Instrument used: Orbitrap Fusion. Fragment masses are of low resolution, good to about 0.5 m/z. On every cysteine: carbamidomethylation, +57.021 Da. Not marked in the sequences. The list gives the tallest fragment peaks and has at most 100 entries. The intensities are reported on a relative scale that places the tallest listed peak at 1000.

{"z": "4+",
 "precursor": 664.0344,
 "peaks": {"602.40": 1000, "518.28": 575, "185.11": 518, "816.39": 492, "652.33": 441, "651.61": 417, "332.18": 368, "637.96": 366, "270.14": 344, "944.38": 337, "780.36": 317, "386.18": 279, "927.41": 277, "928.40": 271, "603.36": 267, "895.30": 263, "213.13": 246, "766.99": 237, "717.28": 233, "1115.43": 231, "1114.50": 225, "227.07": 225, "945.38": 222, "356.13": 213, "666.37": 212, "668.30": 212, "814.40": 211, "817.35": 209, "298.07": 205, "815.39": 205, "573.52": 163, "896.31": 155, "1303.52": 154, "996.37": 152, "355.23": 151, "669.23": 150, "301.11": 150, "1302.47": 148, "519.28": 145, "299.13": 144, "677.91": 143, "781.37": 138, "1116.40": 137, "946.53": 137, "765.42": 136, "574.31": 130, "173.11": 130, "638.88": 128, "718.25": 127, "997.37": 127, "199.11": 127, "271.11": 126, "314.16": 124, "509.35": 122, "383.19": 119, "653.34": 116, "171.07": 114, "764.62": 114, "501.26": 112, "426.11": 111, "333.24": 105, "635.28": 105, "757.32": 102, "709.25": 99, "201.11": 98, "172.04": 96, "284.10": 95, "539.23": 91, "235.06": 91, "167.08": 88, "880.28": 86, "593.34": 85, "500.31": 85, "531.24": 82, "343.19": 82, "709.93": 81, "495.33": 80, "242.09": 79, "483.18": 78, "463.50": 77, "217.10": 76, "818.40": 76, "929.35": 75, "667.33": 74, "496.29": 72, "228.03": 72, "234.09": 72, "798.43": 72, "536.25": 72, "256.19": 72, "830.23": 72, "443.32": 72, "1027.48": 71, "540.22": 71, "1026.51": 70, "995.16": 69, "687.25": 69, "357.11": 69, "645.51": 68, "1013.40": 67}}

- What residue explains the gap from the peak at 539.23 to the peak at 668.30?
  The step is 129.07; glutamate (E) has residue mass 129.04 and matches it.

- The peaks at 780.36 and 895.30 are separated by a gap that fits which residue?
  Observed difference: 114.94. Matching residue: aspartate (D). Residue mass: 115.03.

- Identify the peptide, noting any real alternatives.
    HCQLEPDHEGVPEETDDFGEFR(+10)	0.99

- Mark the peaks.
  185.11 [y1]; 332.18 [y2]; 518.28 [y4]; 780.36 [y6]; 895.30 [y7]; 996.37 [y8]; 1114.50 [y19^2]; 298.07 [b2]; 426.11 [b3]; 539.23 [b4]; 668.30 [b5]; 383.19 [b6^2]; 509.35 [b8^2]; 602.40 [b10^2]; 1302.47 [b11]; 651.61 [b11^2]; 995.16 [b17^2]; 314.16 [y2-H2O]; 443.32 [y3-H2O]; 501.26 [y4-NH3]; 270.14 [a2]; 167.08 [y1-H2O or y2^2]; 880.28 [b7 or b15^2]; 519.28 [y4 iso1]; 781.37 [y6 iso1]; 896.31 [y7 iso1]

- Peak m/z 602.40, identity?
  m/z 602.40 is due to b10^2, that is, the first 10 residues (HCQLEPDHEG), charge 2+.